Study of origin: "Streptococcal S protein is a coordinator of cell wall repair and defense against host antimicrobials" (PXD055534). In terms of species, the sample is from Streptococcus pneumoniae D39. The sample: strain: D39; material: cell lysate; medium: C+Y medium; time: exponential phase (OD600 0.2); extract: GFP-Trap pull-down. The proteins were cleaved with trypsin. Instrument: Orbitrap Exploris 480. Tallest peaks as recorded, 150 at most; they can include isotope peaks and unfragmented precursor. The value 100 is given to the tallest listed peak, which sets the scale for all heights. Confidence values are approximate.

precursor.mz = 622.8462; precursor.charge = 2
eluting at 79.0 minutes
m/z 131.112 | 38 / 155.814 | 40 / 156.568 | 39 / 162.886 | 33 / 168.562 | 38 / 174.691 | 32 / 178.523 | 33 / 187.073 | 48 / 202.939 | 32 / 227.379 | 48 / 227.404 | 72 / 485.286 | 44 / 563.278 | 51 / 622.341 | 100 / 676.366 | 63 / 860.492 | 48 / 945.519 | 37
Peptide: GEVVALIGSSGAGK (90%)
Error: +0.5 ppm
Matched intensity: 26%
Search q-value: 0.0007
Source protein: Amino acid ABC transporter, ATP-binding protein (SPD_1289, A0A0H2ZQE6)
Residues: 27-40
Species: Streptococcus pneumoniae
Ion assignments: 187.07 = b2, 563.28 = y7, 676.37 = y8, 860.49 = y10